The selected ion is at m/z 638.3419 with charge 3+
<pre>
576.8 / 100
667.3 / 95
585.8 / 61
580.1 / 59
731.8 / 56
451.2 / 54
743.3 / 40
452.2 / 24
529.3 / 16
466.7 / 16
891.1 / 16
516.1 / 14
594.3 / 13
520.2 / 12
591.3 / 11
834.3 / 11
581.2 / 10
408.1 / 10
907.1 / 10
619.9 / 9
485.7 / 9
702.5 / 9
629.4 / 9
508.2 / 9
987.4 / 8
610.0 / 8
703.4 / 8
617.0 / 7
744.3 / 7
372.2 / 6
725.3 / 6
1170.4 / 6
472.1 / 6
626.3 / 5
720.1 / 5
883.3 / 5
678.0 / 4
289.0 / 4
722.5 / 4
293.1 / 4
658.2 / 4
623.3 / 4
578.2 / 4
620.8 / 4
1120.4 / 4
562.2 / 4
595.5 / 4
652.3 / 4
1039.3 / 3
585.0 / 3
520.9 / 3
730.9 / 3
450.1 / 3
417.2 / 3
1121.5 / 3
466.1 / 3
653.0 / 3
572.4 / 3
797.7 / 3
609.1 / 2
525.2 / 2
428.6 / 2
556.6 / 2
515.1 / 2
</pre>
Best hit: (+304.21)-SSAQYESLYEK(+304.21)
Confidence: 99%
Modifications: a TMTpro tag on the N-terminus and a TMTpro tag on K11 | Chemical formula: C73[13C]14H135N15[15N]4O28 | Monoisotopic mass: 1912.0075 Da | Cleavages seen: 5 of 10 | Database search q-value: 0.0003
Peak annotations:
576.8 → b8-H2O++
667.3 → b9++
585.8 → b8++
580.1 → y2
731.8 → b10++
451.2 → y1
743.3 → y3
529.3 → b7++
520.2 → b7-H2O++
581.2 → y2 M+1
485.7 → b6++
744.3 → y3 M+1
725.3 → y3-H2O
1170.4 → b8
472.1 → y5++
562.2 → y2-H2O

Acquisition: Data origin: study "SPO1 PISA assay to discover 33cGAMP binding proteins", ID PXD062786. The sample under study is from Bacillus phage SPO1. Experimental condition: material: phage-infected cell lysate; extract: soluble protein after heat treatment (PISA); multiplexed conditions: buffer control, 3′3′-cGAMP 200 µM, 3′3′-cGG 200 µM; heat gradient 48–58 °C. For digestion, trypsin was used. The peptide ions were fragmented by CID; the mass spectrometer was Orbitrap Eclipse. Fragment tolerance: 0.5 m/z.